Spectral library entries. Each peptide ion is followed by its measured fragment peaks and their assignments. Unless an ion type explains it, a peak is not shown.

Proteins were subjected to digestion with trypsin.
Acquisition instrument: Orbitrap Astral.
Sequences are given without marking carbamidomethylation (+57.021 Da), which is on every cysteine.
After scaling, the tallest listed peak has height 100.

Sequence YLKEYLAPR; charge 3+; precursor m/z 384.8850
- 136.075 <100.0> = immonium Y
- 136.589 <8.8> = y2^2
- 175.119 <41.8> = y1
- 242.185 <6.0> = internal LK
- 249.159 <24.7> = a2
- 255.145 <13.8> = y2-NH3
- 272.171 <69.7> = y2
- 326.179 <7.1> = y3-NH3
- 343.208 <76.4> = y3
- 405.249 <6.2> = b3
- 438.749 <14.5> = y7^2
- 456.292 <18.6> = y4
- 506.296 <9.5> = a4
- 516.282 <8.7> = b4-H2O
- 534.290 <11.0> = b4
- 619.354 <13.9> = y5
- 697.352 <7.9> = b5
- 748.396 <21.7> = y6
Conf.: 0.99

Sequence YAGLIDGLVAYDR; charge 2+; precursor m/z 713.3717
- 136.076 <93.7> = immonium Y
- 175.119 <47.3> = y1
- 207.113 <33.2> = a2
- 235.108 <57.7> = b2
- 292.129 <100.0> = b3
- 377.218 <51.8> = a4
- 405.213 <31.4> = b4
- 524.245 <23.5> = y4
- 623.314 <29.3> = y5
- 793.419 <46.3> = y7
- 908.447 <41.6> = y8
Conf.: 0.99

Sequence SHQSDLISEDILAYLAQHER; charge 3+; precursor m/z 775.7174
- 136.075 <53.4> = immonium Y
- 175.118 <39.4> = y1
- 201.123 <24.2> = internal IS
- 225.098 <86.6> = b2
- 229.119 <18.6> = internal DL
- 332.108 <37.5> = internal SED
- 353.156 <45.1> = b3
- 441.220 <30.3> = y3
- 555.215 <25.3> = b5
- 556.744 <19.7> = b10^2
- 569.278 <20.6> = y4
- 640.314 <54.2> = y5
- 668.298 <39.8> = b6
- 753.399 <54.5> = y6
- 781.384 <73.8> = b7
- 916.460 <59.4> = y7
- 987.499 <100.0> = y8
- 1100.581 <35.7> = y9
- 1112.486 <62.6> = b10
Conf.: 0.99

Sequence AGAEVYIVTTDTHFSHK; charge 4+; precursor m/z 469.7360
- 110.071 <24.6> = immonium H
- 120.080 <15.8> = immonium F
- 129.066 <17.5> = b2
- 129.102 <33.0> = y1-H2O
- 130.086 <34.2> = y1-NH3
- 136.075 <100.0> = immonium Y
- 147.112 <28.7> = y1
- 173.092 <12.0> = internal AE-CO
- 173.128 <16.4> = internal VT-CO
- 175.107 <33.9> = internal TT-CO
- 200.103 <12.0> = b3
- 201.086 <22.7> = internal AE
- 201.123 <22.7> = internal VT
- 203.102 <25.0> = internal TT
- 258.108 <21.9> = internal GAE
- 301.151 <14.0> = a4
- 329.145 <24.9> = b4
- 371.202 <14.4> = y3
- 400.218 <15.4> = a5
- 428.213 <30.0> = b5
- 486.728 <34.3> = y8^2
- 518.272 <14.6> = y4
- 528.248 <27.0> = y9-H2O^2
- 537.253 <48.6> = y9^2
- 563.282 <15.4> = a6
- 577.781 <19.2> = y10-H2O^2
- 586.786 <26.1> = y10^2
- 591.277 <28.1> = b6
- 643.328 <14.2> = y11^2
- 655.330 <13.7> = y5
- 756.377 <25.1> = y6
- 871.402 <17.3> = y7
- 972.450 <18.9> = y8
Conf.: 0.99